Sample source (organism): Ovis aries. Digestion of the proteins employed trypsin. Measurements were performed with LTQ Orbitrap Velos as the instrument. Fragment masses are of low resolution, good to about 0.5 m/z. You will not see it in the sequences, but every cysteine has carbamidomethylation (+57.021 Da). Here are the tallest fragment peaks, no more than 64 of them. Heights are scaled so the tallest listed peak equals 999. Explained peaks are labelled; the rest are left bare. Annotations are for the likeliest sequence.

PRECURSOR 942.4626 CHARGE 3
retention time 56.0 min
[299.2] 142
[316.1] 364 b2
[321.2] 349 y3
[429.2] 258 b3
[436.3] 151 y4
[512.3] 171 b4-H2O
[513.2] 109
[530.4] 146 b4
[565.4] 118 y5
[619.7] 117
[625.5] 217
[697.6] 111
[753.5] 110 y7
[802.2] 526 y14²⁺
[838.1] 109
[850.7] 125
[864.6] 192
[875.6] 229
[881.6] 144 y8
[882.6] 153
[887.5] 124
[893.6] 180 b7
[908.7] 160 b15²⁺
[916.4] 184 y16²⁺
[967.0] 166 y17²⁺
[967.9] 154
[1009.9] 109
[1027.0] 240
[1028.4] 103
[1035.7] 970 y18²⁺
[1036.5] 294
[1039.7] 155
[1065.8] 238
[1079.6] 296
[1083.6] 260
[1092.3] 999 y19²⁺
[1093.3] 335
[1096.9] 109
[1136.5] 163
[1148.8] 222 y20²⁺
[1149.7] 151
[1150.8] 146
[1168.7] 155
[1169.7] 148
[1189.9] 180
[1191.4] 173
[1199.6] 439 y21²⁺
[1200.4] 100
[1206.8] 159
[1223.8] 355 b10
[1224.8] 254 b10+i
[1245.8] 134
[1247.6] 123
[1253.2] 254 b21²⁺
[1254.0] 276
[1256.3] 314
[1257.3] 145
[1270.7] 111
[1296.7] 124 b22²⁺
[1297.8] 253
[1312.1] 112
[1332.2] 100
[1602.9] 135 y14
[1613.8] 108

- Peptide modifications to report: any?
  None.

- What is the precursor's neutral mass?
  Result 2824.366 Da; calc: (m/z − 1.00728) × 3.

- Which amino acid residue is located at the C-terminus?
  K = lysine.

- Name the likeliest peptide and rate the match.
    WELTILHTNDVHSRLEQTSEDSSK (prob. 99%)

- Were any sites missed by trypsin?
  The chain stayed uncut after R14, which makes 1.

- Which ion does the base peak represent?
  m/z 1092.3 is assigned as y19²⁺, that is, the last 19 residues (LHTNDVHSRLEQTSEDSSK), charge 2+.

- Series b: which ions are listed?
  b2, b3, b4, b7, b10, b15, b21 and b22.

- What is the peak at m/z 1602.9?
  Ion: y14. m/z: 1602.9. Corresponds to the last 14 residues (VHSRLEQTSEDSSK), charge 1+.